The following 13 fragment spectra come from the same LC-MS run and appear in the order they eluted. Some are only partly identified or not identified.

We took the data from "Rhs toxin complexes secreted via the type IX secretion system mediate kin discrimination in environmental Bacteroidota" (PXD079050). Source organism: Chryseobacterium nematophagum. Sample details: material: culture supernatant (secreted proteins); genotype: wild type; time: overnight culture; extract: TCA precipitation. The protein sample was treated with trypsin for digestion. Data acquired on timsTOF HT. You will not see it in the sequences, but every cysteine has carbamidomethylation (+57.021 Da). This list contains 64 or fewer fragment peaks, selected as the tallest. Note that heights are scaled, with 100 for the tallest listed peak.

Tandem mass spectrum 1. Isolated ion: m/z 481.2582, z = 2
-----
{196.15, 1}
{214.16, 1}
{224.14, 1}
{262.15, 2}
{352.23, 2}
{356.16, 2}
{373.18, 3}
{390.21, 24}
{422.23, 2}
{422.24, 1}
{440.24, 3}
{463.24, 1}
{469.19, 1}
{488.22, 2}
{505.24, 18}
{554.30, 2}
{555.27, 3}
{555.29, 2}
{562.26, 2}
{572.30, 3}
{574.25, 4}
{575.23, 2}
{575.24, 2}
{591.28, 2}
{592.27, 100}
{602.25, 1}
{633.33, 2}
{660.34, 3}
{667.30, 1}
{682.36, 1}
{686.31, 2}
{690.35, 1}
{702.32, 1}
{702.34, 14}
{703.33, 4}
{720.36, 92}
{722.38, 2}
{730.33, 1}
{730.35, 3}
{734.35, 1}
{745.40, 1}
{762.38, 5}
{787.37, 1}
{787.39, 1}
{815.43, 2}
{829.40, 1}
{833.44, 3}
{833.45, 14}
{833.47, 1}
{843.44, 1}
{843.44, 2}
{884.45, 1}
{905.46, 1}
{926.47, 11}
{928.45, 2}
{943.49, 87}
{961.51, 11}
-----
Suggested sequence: QLKSDQSR - 99%
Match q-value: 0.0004
Fragment matches:
- a2, 214.16
- b2-H2O, 224.14
- y2, 262.15
- b3-H2O, 352.23
- y3-NH3, 373.18
- y3, 390.21
- y4, 505.24
- b5-H2O, 554.30
- b5, 572.30
- y5-H2O, 574.25
- y5-NH3, 575.24
- y5, 592.27
- b6-H2O, 682.36
- y6-NH3, 703.33
- y6, 720.36
- b7, 787.39
- y7-H2O, 815.43
- y7, 833.45
- prec, 961.51

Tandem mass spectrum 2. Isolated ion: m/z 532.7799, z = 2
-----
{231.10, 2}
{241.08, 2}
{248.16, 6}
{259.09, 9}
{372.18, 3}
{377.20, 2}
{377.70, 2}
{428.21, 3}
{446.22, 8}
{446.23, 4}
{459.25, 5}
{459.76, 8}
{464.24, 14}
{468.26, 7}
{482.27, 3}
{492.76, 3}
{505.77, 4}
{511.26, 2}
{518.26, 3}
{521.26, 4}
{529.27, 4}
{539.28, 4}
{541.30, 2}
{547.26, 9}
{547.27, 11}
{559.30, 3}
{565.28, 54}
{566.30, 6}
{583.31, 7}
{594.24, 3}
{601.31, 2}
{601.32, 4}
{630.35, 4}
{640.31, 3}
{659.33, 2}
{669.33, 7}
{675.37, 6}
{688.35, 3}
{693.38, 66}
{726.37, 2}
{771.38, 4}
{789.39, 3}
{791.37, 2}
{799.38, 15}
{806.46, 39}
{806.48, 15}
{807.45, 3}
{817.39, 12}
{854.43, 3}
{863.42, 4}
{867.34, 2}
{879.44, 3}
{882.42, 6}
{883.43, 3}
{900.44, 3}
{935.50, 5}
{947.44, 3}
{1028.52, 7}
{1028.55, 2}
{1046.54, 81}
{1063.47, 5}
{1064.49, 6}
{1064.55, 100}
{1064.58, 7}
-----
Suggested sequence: EEIKTSETK - 99%
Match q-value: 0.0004
Fragment matches:
- a2, 231.10
- b2-H2O, 241.08
- y2, 248.16
- b2, 259.09
- b3, 372.18
- y3, 377.20
- y4-H2O, 446.22
- y8-H2O²⁺, 459.25
- y4, 464.24
- y8²⁺, 468.26
- b4-H2O, 482.27
- y5-H2O, 547.27
- y5, 565.28
- b5-H2O, 583.31
- b5, 601.32
- y6-H2O, 675.37
- b6, 688.35
- y6, 693.38
- b7-H2O, 799.38
- y7, 806.46
- b7, 817.39
- b8-H2O, 900.44
- y8, 935.50
- prec, 1064.55

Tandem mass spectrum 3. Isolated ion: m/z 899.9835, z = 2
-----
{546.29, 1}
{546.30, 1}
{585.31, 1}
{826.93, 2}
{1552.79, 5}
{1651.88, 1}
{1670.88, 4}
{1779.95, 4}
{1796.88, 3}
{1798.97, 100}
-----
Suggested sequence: KKQTGTISQQLHSDVK with an M+1 precursor - 20%; KKQ(+0.98)TGTISQQLHSDVK - 10%; KKQTGTISQ(+0.98)QLHSDVK - 10%; KKQTGTISQQ(+0.98)LHSDVK - 10%
Fragment matches for the leading candidate:
- y5, 585.31
- y15-NH3²⁺, 826.93
- b14, 1552.79
- b15, 1651.88

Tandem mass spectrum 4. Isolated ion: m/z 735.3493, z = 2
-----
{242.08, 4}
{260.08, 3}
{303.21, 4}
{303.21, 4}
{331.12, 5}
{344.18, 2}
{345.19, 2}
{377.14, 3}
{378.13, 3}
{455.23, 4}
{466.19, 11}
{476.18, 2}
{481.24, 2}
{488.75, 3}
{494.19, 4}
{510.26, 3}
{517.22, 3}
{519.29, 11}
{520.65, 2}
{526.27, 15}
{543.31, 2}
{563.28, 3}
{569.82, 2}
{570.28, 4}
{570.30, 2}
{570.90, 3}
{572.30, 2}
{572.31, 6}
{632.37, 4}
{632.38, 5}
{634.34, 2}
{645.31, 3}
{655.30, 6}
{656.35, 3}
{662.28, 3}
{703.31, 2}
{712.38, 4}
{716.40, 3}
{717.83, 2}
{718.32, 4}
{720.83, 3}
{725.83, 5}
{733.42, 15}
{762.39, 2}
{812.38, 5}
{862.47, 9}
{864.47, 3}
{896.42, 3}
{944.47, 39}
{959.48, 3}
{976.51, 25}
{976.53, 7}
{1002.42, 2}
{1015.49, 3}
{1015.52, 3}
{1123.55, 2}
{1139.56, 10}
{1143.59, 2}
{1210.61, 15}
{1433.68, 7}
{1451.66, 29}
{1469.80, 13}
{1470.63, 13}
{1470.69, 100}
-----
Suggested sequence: GSDAYNQ(+0.98)TLSEKR - 99%
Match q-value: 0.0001
Fragment matches:
- b3-H2O, 242.08
- b3, 260.08
- y2, 303.21
- b4, 331.12
- internal-Q(+0.98)TL, 344.18
- a5, 466.19
- b5-H2O, 476.18
- y8²⁺, 488.75
- b5, 494.19
- y4, 519.29
- y9²⁺, 570.28
- y5, 632.38
- y6-NH3, 716.40
- y6, 733.42
- y7, 862.47
- y8-NH3, 959.48
- y8, 976.51
- y9, 1139.56
- y10, 1210.61

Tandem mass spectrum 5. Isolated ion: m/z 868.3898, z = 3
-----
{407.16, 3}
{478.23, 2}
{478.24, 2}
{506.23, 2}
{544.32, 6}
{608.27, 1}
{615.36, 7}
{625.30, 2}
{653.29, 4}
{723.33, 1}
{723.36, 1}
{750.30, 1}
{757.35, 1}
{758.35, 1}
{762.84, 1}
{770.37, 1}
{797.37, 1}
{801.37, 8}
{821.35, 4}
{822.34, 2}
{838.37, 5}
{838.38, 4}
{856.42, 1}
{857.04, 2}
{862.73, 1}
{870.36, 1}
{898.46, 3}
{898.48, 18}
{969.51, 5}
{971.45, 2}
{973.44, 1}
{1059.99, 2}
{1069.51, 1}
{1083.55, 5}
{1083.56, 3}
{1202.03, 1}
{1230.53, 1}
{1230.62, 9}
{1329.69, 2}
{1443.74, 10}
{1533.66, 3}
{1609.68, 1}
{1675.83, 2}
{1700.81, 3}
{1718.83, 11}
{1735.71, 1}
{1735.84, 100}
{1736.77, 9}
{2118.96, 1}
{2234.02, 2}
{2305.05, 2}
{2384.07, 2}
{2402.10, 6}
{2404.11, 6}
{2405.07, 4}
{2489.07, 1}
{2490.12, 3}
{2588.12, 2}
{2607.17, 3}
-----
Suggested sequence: NSPAN(+0.98)TSTKDLENCVDVSEHQEK - 75%; N(+0.98)SPANTSTKDLENCVDVSEHQEK - 5%
Fragment matches for the leading candidate:
- y5-NH3, 653.29
- y6, 757.35
- y21³⁺, 801.37
- y7, 856.42
- prec-NH3³⁺, 862.73
- y8, 971.45
- y18²⁺, 1059.99
- y10, 1230.53
- b14, 1533.66
- y18, 2118.96
- y19, 2234.02
- y20, 2305.05
- y21-H2O, 2384.07
- y21, 2402.10

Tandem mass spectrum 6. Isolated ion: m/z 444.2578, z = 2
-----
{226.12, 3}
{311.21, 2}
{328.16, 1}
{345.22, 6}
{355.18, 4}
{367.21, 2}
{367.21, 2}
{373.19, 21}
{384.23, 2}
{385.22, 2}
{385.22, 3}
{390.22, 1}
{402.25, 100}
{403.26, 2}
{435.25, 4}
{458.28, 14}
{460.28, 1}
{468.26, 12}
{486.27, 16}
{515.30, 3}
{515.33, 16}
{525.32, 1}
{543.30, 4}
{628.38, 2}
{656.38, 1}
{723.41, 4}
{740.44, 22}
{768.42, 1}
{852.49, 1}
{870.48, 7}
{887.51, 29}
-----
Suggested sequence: FD(-18.01)KLGLGR - 75%
Fragment matches:
- y3, 345.22
- b3-H2O, 355.18
- b3, 373.19
- y4-NH3, 385.22
- y4, 402.25
- prec-H2O²⁺, 435.25
- a4, 458.28
- b4-H2O, 468.26
- b4, 486.27
- a5, 515.30
- y5, 515.33
- b5, 543.30
- a6, 628.38
- b6, 656.38
- y7-NH3, 723.41
- y7, 740.44
- prec, 887.51

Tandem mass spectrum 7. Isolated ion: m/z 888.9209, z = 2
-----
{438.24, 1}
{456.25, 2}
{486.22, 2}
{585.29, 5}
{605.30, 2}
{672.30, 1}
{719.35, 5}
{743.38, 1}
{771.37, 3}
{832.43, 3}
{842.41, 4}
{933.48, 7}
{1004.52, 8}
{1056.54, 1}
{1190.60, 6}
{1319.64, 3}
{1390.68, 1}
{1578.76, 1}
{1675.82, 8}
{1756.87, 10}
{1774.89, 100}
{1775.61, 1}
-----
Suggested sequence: VPTSAEWATLNTN(+0.98)NTR(+0.98) - 15%; VPTSAEWATLNTN(+0.98)N(+0.98)TR - 15%; VPTSAEWATLNTNN(+0.98)TR(+0.98) - 15%; VPTSAEWATLN(+0.98)TNNTR(+0.98) - 10%
Fragment matches for the leading candidate:
- b5-H2O, 438.24
- b5, 456.25
- b6, 585.29
- a7, 743.38
- b7, 771.37
- b8, 842.41
- b10, 1056.54

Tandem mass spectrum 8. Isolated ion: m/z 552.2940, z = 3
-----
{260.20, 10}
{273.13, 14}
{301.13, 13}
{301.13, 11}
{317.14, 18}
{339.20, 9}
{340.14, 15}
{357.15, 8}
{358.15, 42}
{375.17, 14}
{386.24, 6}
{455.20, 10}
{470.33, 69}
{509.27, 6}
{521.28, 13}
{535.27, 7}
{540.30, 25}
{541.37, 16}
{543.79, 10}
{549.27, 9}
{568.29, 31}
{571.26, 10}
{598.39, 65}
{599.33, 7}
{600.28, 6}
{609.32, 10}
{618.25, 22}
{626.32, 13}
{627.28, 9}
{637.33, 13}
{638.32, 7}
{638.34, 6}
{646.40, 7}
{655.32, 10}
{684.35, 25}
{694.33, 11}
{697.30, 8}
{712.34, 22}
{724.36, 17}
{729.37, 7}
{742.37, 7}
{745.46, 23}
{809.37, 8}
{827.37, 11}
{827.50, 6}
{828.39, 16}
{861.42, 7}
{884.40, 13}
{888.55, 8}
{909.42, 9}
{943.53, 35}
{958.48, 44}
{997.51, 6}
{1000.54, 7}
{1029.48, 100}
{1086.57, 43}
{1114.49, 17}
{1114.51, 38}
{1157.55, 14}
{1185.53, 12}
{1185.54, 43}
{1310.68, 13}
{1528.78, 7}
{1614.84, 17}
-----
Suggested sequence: HYGPLSGDT(-18.01)FGAPIIK - 85%
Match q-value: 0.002
Fragment matches:
- y2, 260.20
- a2, 273.13
- b2, 301.13
- internal-GAPI, 339.20
- b3-H2O, 340.14
- b3, 358.15
- b4, 455.20
- y4, 470.33
- a5, 540.30
- y5, 541.37
- b5, 568.29
- y6, 598.39
- b6, 655.32
- a7, 684.35
- b7-H2O, 694.33
- b7, 712.34
- y7, 745.46
- b8-H2O, 809.37
- b8, 827.37
- y9, 943.53
- y10, 1000.54
- b11, 1114.49
- b12, 1185.53

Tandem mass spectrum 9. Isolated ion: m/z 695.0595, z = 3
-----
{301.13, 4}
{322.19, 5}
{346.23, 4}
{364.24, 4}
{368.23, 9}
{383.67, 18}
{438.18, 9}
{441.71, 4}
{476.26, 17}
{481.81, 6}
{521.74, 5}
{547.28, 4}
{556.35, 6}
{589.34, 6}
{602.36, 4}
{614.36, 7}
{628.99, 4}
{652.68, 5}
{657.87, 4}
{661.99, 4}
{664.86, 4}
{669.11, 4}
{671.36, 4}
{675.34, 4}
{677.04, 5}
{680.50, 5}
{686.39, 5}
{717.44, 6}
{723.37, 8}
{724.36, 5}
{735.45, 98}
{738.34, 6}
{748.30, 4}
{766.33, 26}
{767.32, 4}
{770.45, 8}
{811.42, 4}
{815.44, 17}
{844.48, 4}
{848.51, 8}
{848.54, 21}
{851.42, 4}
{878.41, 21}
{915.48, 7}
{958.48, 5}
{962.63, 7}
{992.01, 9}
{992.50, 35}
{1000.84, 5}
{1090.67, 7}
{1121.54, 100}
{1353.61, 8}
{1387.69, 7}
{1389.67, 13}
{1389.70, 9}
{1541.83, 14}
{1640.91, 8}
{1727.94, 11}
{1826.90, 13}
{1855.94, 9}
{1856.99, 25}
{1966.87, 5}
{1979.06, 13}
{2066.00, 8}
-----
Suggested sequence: YHHQAEILEIIPQHILK with an M+1 precursor - 45%; YHHQAEIIEIIPQHILK with an M+1 precursor - 45%
Fragment matches for the leading candidate:
- b2, 301.13
- internal-HIL, 364.24
- y6²⁺, 368.23
- b6²⁺, 383.67
- b3, 438.18
- internal-PQHIL, 589.34
- y6, 735.45
- b6, 766.33
- y7, 848.54
- b8, 992.50
- y9, 1090.67
- b9, 1121.54

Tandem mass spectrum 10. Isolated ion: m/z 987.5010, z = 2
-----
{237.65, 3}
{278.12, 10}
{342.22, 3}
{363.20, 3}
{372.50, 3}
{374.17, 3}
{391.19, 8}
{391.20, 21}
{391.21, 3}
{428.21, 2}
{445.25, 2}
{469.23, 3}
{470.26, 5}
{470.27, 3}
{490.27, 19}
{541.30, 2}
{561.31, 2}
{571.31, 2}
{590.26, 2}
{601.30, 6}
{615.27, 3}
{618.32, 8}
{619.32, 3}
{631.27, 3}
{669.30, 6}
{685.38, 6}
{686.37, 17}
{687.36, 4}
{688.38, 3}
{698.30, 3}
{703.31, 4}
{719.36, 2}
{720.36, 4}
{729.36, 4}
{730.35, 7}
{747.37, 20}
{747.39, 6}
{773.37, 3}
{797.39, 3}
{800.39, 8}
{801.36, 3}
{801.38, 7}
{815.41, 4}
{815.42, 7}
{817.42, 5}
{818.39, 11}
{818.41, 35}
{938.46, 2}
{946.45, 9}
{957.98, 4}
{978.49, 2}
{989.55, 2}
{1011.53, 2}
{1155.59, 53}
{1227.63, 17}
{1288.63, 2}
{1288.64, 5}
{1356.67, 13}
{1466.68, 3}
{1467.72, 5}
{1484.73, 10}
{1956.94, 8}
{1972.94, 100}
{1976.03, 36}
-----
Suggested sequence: NYIVQEAPIMEPELQ(+0.98)AK - 90%
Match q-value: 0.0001
Fragment matches:
- b2, 278.12
- a3, 363.20
- b3-NH3, 374.17
- b3, 391.20
- internal-VQEA, 428.21
- internal-EPEL, 469.23
- internal-IVQE, 470.26
- b4, 490.27
- y5-H2O, 571.31
- b5-NH3, 601.30
- b5, 618.32
- y6, 686.37
- b6-H2O, 729.36
- b6-NH3, 730.35
- b6, 747.37
- b7-H2O, 800.39
- b7-NH3, 801.38
- y7, 815.41
- b7, 818.41
- y8, 946.45
- prec-H2O²⁺, 978.49
- b9-NH3, 1011.53
- y11, 1227.63
- b11, 1288.63
- y12, 1356.67
- y13-NH3, 1467.72
- y13, 1484.73

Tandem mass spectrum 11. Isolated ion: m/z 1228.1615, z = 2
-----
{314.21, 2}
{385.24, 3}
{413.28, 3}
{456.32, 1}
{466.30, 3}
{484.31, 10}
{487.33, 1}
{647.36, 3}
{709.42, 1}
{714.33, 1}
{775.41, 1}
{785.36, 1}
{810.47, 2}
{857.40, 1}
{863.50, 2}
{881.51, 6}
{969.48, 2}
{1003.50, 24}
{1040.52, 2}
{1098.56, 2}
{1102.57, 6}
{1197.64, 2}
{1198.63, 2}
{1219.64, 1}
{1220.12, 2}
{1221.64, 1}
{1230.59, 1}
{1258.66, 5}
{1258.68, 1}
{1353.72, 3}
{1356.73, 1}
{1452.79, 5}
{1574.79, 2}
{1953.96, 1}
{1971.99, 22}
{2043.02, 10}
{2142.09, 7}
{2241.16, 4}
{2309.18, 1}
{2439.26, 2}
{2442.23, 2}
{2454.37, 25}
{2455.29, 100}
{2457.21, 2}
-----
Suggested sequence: TLVVAPQTAGCVGVVPMQCLQVK - 75%
Fragment matches:
- b3, 314.21
- b4, 413.28
- a5, 456.32
- b5-H2O, 466.30
- b5, 484.31
- y4, 487.33
- y5, 647.36
- b7, 709.42
- y6, 775.41
- b8, 810.47
- b9-H2O, 863.50
- b9, 881.51
- y8, 1003.50
- b11, 1098.56
- y9, 1102.57
- b12, 1197.64
- prec-NH3²⁺, 1219.64
- y11, 1258.66
- b14, 1353.72
- b15, 1452.79
- y14, 1574.79
- y18-H2O, 1953.96
- y18, 1971.99
- y19, 2043.02
- y20, 2142.09
- y21, 2241.16
- b22, 2309.18
- prec, 2455.29

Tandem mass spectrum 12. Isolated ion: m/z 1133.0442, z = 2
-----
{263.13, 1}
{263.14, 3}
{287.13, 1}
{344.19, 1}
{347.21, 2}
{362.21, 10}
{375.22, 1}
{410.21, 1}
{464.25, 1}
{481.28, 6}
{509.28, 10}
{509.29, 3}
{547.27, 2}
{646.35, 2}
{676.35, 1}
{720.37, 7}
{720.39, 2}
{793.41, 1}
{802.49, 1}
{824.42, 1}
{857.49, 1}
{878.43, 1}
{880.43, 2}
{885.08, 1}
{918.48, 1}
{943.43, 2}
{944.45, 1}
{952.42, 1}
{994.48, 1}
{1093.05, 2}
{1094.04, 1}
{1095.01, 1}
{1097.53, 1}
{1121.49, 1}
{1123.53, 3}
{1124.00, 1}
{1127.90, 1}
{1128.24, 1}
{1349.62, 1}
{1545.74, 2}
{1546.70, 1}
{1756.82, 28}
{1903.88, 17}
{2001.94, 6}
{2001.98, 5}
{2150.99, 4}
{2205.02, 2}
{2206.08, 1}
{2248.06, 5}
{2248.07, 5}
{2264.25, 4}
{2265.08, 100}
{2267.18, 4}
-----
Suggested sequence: YVVFPNPTYDEFFVGN(+0.98)IDK - 95%
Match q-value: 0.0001
Fragment matches:
- b2, 263.14
- b3-H2O, 344.19
- b3, 362.21
- y3, 375.22
- a4, 481.28
- b4, 509.28
- y5, 547.27
- y6, 646.35
- b6, 720.37
- y7, 793.41
- b8, 918.48
- y16-H2O²⁺, 943.43
- y13, 1545.74
- y15, 1756.82
- y16, 1903.88
- prec, 2265.08

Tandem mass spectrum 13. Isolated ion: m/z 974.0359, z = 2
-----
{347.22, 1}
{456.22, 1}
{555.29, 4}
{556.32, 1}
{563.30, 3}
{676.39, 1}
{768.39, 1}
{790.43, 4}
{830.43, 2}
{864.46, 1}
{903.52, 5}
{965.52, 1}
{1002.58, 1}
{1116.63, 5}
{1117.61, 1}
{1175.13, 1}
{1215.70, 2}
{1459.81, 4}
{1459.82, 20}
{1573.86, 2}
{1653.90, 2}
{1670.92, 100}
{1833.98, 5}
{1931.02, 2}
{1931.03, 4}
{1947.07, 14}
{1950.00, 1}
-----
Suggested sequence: LYPNPFVNVINITDISK - 99%
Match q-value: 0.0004
Fragment matches:
- y3, 347.22
- internal-PNPF, 456.22
- internal-PNPFV, 555.29
- y5, 563.30
- y6, 676.39
- y7, 790.43
- y8, 903.52
- prec-NH3²⁺, 965.52
- y9, 1002.58
- y10, 1116.63
- y11, 1215.70
- y13, 1459.82
- y14, 1573.86
- y15-NH3, 1653.90
- y15, 1670.92
- y16, 1833.98
- prec, 1947.07